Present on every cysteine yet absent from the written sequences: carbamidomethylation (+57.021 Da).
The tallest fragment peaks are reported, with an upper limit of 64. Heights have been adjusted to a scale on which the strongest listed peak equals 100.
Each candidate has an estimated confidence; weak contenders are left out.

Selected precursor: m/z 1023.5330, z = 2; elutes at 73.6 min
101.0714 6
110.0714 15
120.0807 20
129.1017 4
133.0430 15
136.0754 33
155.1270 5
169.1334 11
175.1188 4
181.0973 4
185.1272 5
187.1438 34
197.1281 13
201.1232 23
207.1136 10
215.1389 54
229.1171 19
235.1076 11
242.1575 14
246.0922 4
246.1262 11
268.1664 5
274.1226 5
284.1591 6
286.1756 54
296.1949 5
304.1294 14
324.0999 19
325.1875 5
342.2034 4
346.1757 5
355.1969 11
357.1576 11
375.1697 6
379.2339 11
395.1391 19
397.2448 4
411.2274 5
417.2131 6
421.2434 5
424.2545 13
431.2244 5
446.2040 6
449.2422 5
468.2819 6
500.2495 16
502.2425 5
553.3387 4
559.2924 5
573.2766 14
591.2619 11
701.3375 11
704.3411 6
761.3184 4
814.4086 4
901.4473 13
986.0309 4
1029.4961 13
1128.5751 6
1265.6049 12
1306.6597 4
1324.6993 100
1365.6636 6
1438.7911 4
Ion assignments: y1 (155.1270); y2 (242.1575); y4 (502.2425); y5 (573.2766); y6 (701.3375); y7 (814.4086); y8 (901.4473); y9 (1029.4961); y10 (1128.5751); y12 (1324.6993); b2 (215.1389); b3 (286.1756); b4 (449.2422); b2-H2O (197.1281); b3-H2O (268.1664); b4-H2O (431.2244); b5-H2O (591.2619); b6-H2O (704.3411); a2 (187.1438); a4 (421.2434); int. LA (185.1272); int. SL (201.1232); int. AY-CO (207.1136); int. AY (235.1076); int. CI-CO (246.1262); int. CI (274.1226); int. PVV (296.1949); int. YC (324.0999); int. AYC (395.1391); int. PVVQ (424.2545); imm. Q (101.0714); imm. C(cam) (133.0430); imm. Y (136.0754)
Likeliest peptide: TLAYCIPVVQSLQAMESK(+8) (confidence 0.99)
Chemical formula: C83[13C]6H148N20[15N]2O28S2
Calculated monoisotopic mass: 2045.0417 Da
Bond coverage: 13 of 17
From protein: ATP-dependent DNA helicase DDX31 (DDX31, Q9H8H2)
Protein positions: 282-299
Neutral mass: 2045.051 Da
Order not shown by the fragments: T1-L2, C5-I6, P7-V8, M15-E16

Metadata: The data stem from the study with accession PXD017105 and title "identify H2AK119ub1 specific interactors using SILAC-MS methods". Organism of origin: Homo sapiens. The study seeks nuclear proteins that bind specifically to nucleosomes carrying H2A lysine 119 monoubiquitination. Immobilised unmodified H2A or H2AK119ub1 mononucleosomes were incubated with SILAC light or heavy 293T nuclear extracts, and the pull-downs were combined and analysed in forward and label-swapped reverse experiments, each in duplicate. Sample conditions: strain: HEK293T; material: nuclear extract pull-down; extract: mononucleosome pull-down, in-gel digest; bait: H2AK119ub1 mononucleosome and unmodified H2A mononucleosome mixed. Cleavage enzyme: trypsin. The peptide ions were fragmented by HCD; the mass spectrometer was Q Exactive.